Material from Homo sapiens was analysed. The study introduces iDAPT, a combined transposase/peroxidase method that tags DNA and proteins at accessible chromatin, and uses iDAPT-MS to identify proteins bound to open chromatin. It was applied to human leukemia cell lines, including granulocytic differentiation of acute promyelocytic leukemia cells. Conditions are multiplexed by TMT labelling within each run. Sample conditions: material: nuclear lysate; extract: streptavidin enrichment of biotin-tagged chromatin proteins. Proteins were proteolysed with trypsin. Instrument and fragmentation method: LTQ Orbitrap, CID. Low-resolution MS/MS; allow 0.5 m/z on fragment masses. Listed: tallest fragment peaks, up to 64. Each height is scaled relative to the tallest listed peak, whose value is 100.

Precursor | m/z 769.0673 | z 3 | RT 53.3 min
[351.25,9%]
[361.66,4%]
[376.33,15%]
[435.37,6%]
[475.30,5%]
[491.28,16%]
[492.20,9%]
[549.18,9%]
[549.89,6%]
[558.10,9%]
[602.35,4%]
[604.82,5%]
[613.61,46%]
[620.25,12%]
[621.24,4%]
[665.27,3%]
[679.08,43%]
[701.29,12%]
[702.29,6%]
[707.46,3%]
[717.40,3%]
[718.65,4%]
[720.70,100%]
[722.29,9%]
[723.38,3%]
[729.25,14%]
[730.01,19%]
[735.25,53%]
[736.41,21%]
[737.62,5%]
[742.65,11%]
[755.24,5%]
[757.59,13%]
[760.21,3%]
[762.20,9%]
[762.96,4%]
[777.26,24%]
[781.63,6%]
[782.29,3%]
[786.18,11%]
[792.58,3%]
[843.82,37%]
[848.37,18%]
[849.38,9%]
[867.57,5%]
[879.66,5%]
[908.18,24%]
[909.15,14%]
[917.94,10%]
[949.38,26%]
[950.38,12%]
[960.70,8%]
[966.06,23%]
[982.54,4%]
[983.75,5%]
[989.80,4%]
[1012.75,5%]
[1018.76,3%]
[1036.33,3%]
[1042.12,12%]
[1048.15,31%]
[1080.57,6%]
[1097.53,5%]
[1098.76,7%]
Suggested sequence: (tmt)-QHNIFLDQMTIDEDK(tmt)
How sure: confident, 99%
Modified residues: a TMT 6/10/11-plex tag on the N-terminus and a TMT 6/10/11-plex tag on K15 | Elemental formula: C95[13C]8H163N23[15N]2O32S | Calculated monoisotopic mass: 2304.1826 Da | Cleavages seen: 10 of 14 | Neutral mass: 2304.180 Da | Stretches of unproven order: Q1-I4, F5-L6
Ions assigned: b4++ (361.66), y1+ (376.33), y6++ (475.30), y2+ (491.28), b7++ (549.18), y3-H2O+ (602.35), b8++ (613.61), y3+ (620.25), y3+ isotope (621.24), b9++ (679.08), b4+ (722.29), b4+ isotope (723.38), b10++ (729.25), y4+ (735.25), y4+ isotope (736.41), b11++ (786.18), b12++ (843.82), y5+ (848.37), y5+ isotope (849.38), b13++ (908.18), y6+ (949.38), y6+ isotope (950.38), b6+ (982.54), b7+ (1097.53)